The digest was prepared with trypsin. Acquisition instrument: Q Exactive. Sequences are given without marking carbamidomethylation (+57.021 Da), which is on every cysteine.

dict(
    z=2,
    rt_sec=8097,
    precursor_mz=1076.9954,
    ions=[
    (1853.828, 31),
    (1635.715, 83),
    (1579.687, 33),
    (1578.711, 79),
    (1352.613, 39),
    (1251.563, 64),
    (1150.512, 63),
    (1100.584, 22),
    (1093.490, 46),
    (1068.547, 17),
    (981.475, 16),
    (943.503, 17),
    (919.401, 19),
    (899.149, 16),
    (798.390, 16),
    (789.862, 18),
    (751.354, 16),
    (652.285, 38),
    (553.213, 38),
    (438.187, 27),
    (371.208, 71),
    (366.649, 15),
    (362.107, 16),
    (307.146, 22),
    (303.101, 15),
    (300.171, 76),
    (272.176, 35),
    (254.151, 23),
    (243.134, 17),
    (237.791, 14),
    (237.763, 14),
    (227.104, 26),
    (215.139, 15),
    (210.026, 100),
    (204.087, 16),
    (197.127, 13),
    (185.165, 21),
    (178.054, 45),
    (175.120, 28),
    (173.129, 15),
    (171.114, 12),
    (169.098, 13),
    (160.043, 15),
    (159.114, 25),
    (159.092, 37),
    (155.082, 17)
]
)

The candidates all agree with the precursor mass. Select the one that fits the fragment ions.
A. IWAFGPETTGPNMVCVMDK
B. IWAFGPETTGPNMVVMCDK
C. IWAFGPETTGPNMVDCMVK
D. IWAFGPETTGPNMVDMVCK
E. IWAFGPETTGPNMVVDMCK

E, i.e. IWAFGPETTGPNMVVDMCK.

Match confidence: 99%
Fragment matches: 307.146 y2 | 438.187 y3 | 553.213 y4 | 652.285 y5 | 751.354 y6 | 1093.490 y9 | 1150.512 y10 | 1251.563 y11 | 1352.613 y12 | 1578.711 y14 | 789.862 y14++ | 1635.715 y15 | 1853.828 y17 | 300.171 b2 | 371.208 b3 | 272.176 a2 | 155.082 int(GP) | 227.104 int(PE) | 159.092 W immonium